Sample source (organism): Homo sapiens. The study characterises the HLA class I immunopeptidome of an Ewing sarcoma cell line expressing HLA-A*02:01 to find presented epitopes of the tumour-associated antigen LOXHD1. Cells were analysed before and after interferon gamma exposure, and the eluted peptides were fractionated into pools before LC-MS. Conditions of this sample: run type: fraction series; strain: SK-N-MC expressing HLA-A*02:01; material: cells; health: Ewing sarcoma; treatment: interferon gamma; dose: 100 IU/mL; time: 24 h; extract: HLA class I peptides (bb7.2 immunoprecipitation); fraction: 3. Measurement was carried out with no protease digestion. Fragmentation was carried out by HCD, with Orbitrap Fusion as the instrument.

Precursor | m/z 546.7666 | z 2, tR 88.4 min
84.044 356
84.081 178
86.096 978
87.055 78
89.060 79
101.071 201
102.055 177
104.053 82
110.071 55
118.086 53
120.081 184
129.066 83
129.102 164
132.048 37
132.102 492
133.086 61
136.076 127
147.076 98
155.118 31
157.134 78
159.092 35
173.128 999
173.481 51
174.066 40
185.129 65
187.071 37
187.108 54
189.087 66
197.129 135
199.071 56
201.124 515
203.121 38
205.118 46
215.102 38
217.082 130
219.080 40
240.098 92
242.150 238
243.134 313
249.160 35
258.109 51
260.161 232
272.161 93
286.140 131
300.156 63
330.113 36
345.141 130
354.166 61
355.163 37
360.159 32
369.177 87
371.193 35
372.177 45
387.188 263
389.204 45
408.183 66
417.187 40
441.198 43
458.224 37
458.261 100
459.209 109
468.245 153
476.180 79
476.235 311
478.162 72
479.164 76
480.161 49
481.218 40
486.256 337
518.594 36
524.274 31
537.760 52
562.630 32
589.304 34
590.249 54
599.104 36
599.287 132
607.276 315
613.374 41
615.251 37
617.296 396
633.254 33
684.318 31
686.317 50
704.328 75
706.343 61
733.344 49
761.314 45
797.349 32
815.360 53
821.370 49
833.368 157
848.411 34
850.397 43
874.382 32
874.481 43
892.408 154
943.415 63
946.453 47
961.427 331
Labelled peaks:
y1 132.102
y2 260.161
y3 389.204
y4 476.235
y5 607.276
y6 706.343
y7 821.370
y8 892.408
b2 201.124
b3 272.161
b4 387.188
b5 486.256
b6 617.296
b7 704.328
b8 833.368
b9 961.427
y2-H2O 242.150
y2-NH3 243.134
y3-H2O 371.193
y3-NH3 372.177
y4-H2O 458.224
y4-NH3 459.209
y5-NH3 590.249
b4-H2O 369.177
b5-H2O 468.245
b6-H2O 599.287
b7-H2O 686.317
b8-H2O 815.360
b9-H2O 943.415
a2 173.128
a5 458.261
a6 589.304
precursor-H2O^2+ 537.760
internal LA-CO 157.134
internal LA 185.129
internal AD 187.071
internal DV-CO 187.108
internal SE-CO 189.087
internal SE-H2O 199.071
internal DV 215.102
internal SE 217.082
internal MS 219.080
internal EQ-H2O 240.098
internal EQ 258.109
internal ADV 286.140
internal LAD 300.156
internal SEQ 345.141
internal MSEQ 476.180
immonium E-H2O 84.044
immonium L/I 86.096
immonium Q 101.071
immonium E 102.055
immonium M 104.053
Call: SLADVMSEQL, confident
PTMs: none
Monoisotopic mass: 1091.5169 Da
Mass error: +1.6 ppm
Backbone bonds with an ion: 8 of 9
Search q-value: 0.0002
Species: Homo sapiens
Measured neutral mass: 1091.519 Da
Order taken from the database: S1-L2